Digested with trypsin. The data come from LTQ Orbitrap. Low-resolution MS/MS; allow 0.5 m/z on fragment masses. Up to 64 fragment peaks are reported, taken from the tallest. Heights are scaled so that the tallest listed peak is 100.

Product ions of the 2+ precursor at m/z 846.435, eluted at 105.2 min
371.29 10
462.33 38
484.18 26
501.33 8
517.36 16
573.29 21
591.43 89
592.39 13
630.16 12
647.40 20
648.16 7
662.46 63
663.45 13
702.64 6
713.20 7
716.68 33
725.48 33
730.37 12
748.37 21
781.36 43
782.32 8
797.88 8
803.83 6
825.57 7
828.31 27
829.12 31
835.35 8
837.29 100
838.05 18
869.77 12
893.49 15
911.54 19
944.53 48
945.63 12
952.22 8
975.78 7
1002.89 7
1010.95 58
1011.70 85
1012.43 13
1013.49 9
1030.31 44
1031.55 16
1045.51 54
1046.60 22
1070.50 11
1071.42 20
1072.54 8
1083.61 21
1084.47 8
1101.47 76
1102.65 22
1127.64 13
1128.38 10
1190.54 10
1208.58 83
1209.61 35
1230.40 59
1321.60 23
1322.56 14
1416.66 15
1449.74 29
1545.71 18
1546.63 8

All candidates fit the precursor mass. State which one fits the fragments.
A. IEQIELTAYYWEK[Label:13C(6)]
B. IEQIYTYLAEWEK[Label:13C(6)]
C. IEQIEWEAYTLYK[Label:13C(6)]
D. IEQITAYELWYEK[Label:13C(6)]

Pick B, IEQIYTYLAEWEK[Label:13C(6)]. Count the b and y ions that match: 6 for A, 12 for B, 7 for C and 6 for D.

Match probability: 99%
Labelled peaks:
mz,ion
371.29,b3
484.18,b4
630.16,b5-NH3
647.40,b5
725.48,y11^2
730.37,b6-H2O
748.37,b6
781.36,y6
782.32,y6 iso1
837.29,parent-H2O^2
893.49,b7-H2O
911.54,b7
944.53,y7
945.63,y7 iso1
1045.51,y8
1046.60,y8 iso1
1190.54,y9-H2O
1208.58,y9
1209.61,y9 iso1
1321.60,y10
1322.56,y10 iso1
1449.74,y11